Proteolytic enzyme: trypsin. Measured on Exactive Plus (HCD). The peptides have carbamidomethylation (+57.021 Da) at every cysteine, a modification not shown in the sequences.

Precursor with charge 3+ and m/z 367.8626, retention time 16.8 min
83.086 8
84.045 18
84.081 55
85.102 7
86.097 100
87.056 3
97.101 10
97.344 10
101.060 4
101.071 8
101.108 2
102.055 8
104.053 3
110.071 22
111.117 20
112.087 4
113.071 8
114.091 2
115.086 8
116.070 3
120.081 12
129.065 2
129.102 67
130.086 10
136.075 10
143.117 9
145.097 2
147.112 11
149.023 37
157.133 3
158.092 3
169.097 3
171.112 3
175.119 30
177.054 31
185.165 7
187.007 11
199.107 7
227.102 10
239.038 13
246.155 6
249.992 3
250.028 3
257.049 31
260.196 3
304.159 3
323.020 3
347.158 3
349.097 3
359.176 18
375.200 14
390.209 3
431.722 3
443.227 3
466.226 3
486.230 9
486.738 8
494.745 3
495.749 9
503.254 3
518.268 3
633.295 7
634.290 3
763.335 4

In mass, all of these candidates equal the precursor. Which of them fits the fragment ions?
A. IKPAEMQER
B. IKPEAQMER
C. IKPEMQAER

C - IKPEMQAER. The counts of b and y ions that match are 4 for A, 5 for B and 7 for C.

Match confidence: 99%
Peak identities:
84.045  Imm-E-18
84.081  Imm-K-17
86.097  Imm-L/I
101.071  Imm-Q
101.108  Imm-K
102.055  Imm-E
104.053  Imm-M
112.087  Imm-R-17
158.092  y1-17
175.119  y1
304.159  y2
375.200  y3
486.230  y4-17
494.745  y8^2
503.254  y4
634.290  y5
763.335  y6